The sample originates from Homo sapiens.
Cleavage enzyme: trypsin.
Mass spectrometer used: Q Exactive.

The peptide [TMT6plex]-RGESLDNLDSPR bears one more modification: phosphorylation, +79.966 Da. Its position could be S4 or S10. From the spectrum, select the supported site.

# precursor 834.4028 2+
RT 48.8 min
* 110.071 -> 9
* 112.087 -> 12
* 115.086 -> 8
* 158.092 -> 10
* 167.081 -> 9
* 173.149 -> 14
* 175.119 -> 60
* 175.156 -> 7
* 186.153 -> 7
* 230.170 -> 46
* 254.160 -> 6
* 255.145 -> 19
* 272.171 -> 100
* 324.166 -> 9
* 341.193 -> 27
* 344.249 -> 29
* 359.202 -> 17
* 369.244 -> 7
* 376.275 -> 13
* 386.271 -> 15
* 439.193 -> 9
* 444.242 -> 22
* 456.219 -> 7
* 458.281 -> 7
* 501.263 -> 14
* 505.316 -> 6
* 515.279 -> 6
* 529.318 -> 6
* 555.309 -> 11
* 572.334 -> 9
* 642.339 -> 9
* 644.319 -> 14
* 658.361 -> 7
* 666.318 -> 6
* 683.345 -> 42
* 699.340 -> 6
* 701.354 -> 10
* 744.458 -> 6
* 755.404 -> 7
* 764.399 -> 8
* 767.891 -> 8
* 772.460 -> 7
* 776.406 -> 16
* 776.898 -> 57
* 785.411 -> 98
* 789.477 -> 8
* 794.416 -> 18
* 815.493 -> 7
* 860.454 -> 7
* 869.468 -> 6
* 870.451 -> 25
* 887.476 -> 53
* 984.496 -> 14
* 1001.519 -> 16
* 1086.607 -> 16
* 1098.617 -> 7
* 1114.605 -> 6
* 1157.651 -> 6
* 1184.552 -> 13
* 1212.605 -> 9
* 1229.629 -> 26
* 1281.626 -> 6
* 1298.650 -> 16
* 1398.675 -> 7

The modification sits at S10, so the peptide is [TMT6plex]-RGESLDNLDS[Phospho]PR. The site that agrees with b6++ at 444.242, b6 at 887.476 and b9 at 1229.629 is S10 and not S4.

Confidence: confident
Peak labels: 175.12 y1, 272.17 y2, 386.27 b1, 572.33 b3, 887.48 b6, 444.24 b6++, 1001.52 b7, 501.26 b7++, 1114.61 b8, 1229.63 b9, 158.09 y1-NH3, 254.16 y2-H2O, 255.15 y2-NH3, 341.19 y3-H3PO4, 456.22 y4-H3PO4, 683.35 y6-H3PO4, 1184.55 y11-H3PO4, 555.31 b3-NH3, 642.34 b4-NH3, 869.47 b6-H2O, 870.45 b6-NH3, 984.50 b7-NH3, 1212.61 b9-NH3, 1298.65 b10-H3PO4, 1086.61 a8, 785.41 parent-H3PO4++, 112.09 immonium R-NH3, 230.17 intact tag